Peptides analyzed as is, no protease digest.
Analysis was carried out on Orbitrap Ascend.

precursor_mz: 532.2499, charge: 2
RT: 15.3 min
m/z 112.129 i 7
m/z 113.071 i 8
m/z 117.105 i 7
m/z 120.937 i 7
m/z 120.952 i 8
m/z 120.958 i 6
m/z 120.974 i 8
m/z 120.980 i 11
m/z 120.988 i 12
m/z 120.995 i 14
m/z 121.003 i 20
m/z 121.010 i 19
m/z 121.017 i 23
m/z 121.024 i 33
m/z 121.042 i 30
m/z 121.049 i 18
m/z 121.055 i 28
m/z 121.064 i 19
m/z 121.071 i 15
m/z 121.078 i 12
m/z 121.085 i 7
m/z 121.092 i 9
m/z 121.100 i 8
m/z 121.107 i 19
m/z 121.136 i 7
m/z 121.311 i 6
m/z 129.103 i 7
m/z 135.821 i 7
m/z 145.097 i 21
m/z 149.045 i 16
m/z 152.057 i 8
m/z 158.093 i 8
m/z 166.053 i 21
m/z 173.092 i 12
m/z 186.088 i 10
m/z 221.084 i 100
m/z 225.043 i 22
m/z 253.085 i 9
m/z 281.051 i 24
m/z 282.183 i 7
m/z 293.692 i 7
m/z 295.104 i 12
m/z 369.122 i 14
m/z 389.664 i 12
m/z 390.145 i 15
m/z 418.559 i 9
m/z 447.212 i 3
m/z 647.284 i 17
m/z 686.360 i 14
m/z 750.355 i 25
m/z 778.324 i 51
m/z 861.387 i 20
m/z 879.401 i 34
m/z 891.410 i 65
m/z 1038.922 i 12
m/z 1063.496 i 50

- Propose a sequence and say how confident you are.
  TAIMEKHSM(ox) - 0.99

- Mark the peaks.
  a2+	145.097
y1+	166.053
b2+	173.092
y2+	253.085
y6++	389.664
y3+	390.145
y5+	647.284
y6+	778.324
y7+	891.410
prec+	1063.496

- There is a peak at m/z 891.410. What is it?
  The peak at m/z 891.410 is y7+: the last 7 residues (IMEKHSM), charge 1+.

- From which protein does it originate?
  StAR-related lipid transfer protein 13 (STARD13, Q9Y3M8), residues 625 to 633.